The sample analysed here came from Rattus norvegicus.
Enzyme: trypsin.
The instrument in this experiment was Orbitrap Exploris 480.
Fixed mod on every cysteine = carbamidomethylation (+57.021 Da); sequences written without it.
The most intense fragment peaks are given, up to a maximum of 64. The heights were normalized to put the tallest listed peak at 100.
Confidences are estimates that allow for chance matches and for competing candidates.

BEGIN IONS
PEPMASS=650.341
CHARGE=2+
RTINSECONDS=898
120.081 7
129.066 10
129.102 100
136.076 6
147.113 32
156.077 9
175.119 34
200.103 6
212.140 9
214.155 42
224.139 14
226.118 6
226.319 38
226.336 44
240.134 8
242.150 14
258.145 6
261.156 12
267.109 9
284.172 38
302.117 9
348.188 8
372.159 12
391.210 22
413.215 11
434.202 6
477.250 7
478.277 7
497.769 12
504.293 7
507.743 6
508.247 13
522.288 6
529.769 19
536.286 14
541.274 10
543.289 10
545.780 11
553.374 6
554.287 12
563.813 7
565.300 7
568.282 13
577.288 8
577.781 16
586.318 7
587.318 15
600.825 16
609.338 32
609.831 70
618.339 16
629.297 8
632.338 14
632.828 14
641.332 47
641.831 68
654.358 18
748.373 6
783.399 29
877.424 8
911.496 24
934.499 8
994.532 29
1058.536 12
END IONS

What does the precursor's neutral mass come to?
Mass (neutral) 1298.667 Da, computed as (m/z − 1.00728) × 2.

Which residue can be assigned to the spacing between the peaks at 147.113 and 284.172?
Gap: 137.059 | Match: histidine (H) | Residue mass: 137.059

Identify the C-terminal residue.
K, that is, lysine.

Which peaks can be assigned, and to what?
* 129.10 = y1-18
* 641.83 = parent-17^2
* 641.33 = parent-18^2
* 214.16 = a2
* 284.17 = y2
* 147.11 = y1
* 994.53 = y8-64
* 783.40 = y6
* 911.50 = y7
* 529.77 = y8^2
* 654.36 = y5
* 618.34 = parent-64^2
* 224.14 = b2-18
* 242.15 = b2
* 568.28 = b9-18^2
* 497.77 = y8-64^2
* 372.16 = b3-17
* 1058.54 = y8
* 413.22 = y3
* 541.27 = y4
* 577.29 = b9^2
* 629.30 = b5-17

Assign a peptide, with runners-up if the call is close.
QIM(ox)KEIQEHK
Probability correct: 99%
Other contenders: none found

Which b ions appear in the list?
b2 and b9.